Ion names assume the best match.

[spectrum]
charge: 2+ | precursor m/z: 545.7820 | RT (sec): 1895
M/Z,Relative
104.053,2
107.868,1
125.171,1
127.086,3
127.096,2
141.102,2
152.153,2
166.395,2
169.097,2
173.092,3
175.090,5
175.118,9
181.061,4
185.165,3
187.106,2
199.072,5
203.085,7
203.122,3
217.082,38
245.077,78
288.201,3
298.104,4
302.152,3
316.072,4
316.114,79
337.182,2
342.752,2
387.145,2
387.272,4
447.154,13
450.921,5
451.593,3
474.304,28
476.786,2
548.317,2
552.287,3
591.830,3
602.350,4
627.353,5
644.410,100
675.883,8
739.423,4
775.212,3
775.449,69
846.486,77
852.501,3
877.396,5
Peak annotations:
175.118  y1
288.201  y2
387.272  y3
474.304  y4
644.410  y6
775.449  y7
846.486  y8
245.077  b2
316.114  b3
447.154  b4
298.104  b3-H2O
217.082  a2
169.097  SV-H2O internal
175.090  AM-CO internal
187.106  SV internal
203.085  AM internal
302.152  AMV internal
104.053  immonium M
Interpretation: DEAMVASVLR - 0.99
Elemental formula: C45H79N13O16S
Error: +0.6 ppm
Explained intensity: 85%
Cleavages seen: 7 of 9
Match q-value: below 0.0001
Organism: Ferrimicrobium acidiphilum
Observed mass: 1089.549 Da

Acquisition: Sample species: Ferrimicrobium acidiphilum DSM 19497. Sample details: strain: DSM 19497; material: cells. Peptides were produced with trypsin as the protease. The instrument in this experiment was Orbitrap Fusion; ions were fragmented by HCD.